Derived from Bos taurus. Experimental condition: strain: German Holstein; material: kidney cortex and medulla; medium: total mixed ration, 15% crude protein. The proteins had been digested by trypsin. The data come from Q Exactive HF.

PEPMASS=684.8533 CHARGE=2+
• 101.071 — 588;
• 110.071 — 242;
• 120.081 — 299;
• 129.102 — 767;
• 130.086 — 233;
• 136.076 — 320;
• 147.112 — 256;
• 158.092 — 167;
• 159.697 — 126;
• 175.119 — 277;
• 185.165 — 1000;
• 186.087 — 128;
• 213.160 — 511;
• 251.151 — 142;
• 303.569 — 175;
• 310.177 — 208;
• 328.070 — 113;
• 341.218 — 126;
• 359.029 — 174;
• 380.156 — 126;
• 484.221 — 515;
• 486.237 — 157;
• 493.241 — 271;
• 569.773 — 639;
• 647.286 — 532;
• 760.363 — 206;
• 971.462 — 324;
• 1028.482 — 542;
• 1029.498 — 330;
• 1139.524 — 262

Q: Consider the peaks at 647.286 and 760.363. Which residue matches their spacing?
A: The observed gap, 113.077, agrees with the residue mass of leucine or isoleucine (L/I), 113.084.

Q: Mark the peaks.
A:
y1 147.112
y2 310.177
y3 484.221
y4 647.286
y5 760.363
y7 971.462
y7(2+) 486.237
y8 1028.482
b2 213.160
b3 341.218
y1-H2O 129.102
y1-NH3 130.086
y9-NH3 1139.524
a2 185.165
int QG-CO 158.092
int QG 186.087
imm(Q) 101.071
imm(Y) 136.076

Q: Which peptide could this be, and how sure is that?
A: {"LVQGPNLYC(pam)YK": "99%"}

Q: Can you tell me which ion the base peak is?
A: The ion a2 gives the peak at m/z 185.165; it corresponds to the first 2 residues (LV), charge 1+, minus CO.

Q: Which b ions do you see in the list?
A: b2 and b3.

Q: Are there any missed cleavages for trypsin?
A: Missed sites: 0.